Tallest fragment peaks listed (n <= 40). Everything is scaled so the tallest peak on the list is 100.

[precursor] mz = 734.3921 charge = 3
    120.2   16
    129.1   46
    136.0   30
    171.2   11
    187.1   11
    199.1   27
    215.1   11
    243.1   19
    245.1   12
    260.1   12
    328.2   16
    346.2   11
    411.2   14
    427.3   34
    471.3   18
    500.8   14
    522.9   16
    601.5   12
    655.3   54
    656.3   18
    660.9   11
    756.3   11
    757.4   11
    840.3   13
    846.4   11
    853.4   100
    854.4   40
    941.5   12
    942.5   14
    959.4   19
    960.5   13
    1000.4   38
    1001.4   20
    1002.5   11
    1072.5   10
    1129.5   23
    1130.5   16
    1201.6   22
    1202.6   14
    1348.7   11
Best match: MKTKLN[Deamidated]ELLEFPTPFTYK 95%
Explained intensity: 84%
Precursor neutral mass: 2200.154 Da
Residues the ladder does not order: M1-K2, T3-K4, L5-E7, P14-F15, T16-K18
Fragment ions: y7 853.4, y5 655.3, y1-H2O 129.1, y7 iso1 854.4, y8 1000.4, y7++ 427.3, immonium Y 136.0, y9 1129.5, b10 1201.6, y8 iso1 1001.4, b2-NH3 243.1, b8 959.4, b8-H2O++ or b4-H2O 471.3, y5 iso1 656.3, y9 iso1 1130.5, immonium F 120.2, y5++ 328.2, b10 iso1 1202.6, y8++ 500.8, b8-NH3 942.5, y3 411.2, b8 iso1 960.5, b2 260.1, b4++ 245.1, b10++ 601.5, b8-H2O 941.5, y6 756.3, b11 1348.7, b7 846.4, b9 1072.5

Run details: Proteins were proteolysed with trypsin. Fragment spectra were generated by HCD and measured on Orbitrap Fusion. The fragment scans are low resolution (about ±0.5 m/z).